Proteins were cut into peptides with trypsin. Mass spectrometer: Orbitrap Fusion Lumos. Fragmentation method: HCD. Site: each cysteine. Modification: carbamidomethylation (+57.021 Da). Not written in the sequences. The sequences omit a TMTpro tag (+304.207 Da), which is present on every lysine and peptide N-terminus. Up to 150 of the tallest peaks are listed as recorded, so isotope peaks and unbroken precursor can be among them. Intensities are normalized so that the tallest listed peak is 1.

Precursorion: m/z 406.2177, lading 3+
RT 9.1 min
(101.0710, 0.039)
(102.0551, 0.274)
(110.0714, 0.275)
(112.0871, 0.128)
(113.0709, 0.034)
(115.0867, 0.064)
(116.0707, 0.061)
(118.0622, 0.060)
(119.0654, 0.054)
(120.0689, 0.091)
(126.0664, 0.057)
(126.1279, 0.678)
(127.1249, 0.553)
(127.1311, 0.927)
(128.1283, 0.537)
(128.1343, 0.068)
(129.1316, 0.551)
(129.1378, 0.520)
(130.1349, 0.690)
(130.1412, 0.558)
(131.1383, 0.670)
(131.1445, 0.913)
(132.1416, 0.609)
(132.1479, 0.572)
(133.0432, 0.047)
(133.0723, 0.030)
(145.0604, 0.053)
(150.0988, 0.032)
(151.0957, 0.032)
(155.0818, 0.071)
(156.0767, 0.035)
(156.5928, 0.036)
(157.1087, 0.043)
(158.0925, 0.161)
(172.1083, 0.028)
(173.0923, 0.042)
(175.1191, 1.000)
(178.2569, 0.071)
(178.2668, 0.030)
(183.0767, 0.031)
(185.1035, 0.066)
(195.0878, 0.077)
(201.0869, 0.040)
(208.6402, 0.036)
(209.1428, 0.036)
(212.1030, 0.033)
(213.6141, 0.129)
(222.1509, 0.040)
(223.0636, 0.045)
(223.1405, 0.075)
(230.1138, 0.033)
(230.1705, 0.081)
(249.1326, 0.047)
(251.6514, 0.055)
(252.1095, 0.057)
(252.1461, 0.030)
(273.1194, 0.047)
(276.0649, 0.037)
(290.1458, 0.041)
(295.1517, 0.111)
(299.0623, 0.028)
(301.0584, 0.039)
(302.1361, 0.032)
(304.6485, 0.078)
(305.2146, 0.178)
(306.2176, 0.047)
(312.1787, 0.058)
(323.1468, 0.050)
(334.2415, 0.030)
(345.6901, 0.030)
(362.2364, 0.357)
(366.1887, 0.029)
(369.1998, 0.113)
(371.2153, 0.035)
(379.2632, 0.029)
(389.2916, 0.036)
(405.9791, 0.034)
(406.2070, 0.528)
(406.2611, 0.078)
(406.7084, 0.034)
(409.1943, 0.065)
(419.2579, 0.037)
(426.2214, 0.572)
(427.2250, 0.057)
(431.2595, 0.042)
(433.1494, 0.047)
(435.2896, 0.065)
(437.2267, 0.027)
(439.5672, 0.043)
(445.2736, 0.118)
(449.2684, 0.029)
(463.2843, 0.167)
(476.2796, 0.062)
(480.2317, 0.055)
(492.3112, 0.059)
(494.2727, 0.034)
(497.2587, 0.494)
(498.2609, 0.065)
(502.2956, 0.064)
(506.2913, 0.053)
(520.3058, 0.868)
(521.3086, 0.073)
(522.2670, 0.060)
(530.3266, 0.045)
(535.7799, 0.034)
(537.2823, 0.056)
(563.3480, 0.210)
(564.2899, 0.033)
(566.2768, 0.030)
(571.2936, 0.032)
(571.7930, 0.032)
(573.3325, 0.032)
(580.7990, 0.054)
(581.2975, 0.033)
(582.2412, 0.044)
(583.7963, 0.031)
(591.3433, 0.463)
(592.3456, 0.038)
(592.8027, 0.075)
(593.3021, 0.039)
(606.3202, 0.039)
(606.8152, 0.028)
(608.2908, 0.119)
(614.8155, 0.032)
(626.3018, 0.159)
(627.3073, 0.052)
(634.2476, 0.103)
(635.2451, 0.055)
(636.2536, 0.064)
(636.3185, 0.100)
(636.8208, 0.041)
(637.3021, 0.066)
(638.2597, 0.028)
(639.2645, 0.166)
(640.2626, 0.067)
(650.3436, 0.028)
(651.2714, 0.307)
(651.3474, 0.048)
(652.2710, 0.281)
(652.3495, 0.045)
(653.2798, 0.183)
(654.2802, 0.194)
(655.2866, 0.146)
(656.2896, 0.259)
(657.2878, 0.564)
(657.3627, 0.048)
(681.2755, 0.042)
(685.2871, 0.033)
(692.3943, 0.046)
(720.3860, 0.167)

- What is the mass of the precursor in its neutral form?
  1215.631 Da. Working: subtract the proton mass 1.00728 from the m/z, then multiply by 3.

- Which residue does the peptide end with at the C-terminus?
  R = arginine.

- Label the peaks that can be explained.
  175.1191 = y_1 +R, 312.1787 = y_2 +H, 156.5928 = y_2^2, 369.1998 = y_3 +G, 185.1035 = y_3^2, 426.2214 = y_4 +G, 213.6141 = y_4^2, 497.2587 = y_5 +A, 249.1326 = y_5^2, 626.3018 = y_6 +E, 362.2364 = b_1 +G, 463.2843 = b_2 +T, 520.3058 = b_3 +G, 591.3433 = b_4 +A, 720.3860 = b_5 +E, 157.1087 = y_1-H2O, 158.0925 = y_1-NH3, 295.1517 = y_2-NH3, 409.1943 = y_4-NH3, 480.2317 = y_5-NH3, 608.2908 = y_6-H2O, 304.6485 = y_6-H2O^2, 445.2736 = b_2-H2O, 502.2956 = b_3-H2O, 573.3325 = b_4-H2O, 334.2415 = a_1, 435.2896 = a_2, 492.3112 = a_3, 563.3480 = a_4, 692.3943 = a_5, 173.0923 = int. AE-CO, 183.0767 = int. AE-H2O, 195.0878 = int. GH, 201.0869 = int. AE, 212.1030 = int. TGA-H2O, 230.1138 = int. TGA, 252.1095 = int. GGH, 323.1468 = int. AGGH, 102.0551 = imm(E), 110.0714 = imm(H), 112.0871 = imm(R-NH3), 305.2146 = whole tag, 126.1279 = reporter ion, 127.1249 = reporter ion, 127.1311 = reporter ion, 128.1283 = reporter ion, 128.1343 = reporter ion, 129.1316 = reporter ion, 129.1378 = reporter ion, 130.1349 = reporter ion, 130.1412 = reporter ion, 131.1383 = reporter ion, 131.1445 = reporter ion, 132.1416 = reporter ion, 132.1479 = reporter ion, 306.2176 = whole tag M+1, 427.2250 = y_4 M+1, 498.2609 = y_5 M+1, 521.3086 = b_3 M+1, 592.3456 = b_4 M+1, 627.3073 = y_6 M+1

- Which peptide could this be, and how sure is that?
  GTGAEAGGHR, 99%

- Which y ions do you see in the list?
  y1, y2, y3, y4, y5 and y6.

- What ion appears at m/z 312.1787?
  That's y_2 at m/z 312.1787, in other words the last 2 residues (HR), charge 1+.

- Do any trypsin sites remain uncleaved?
  No missed cleavages.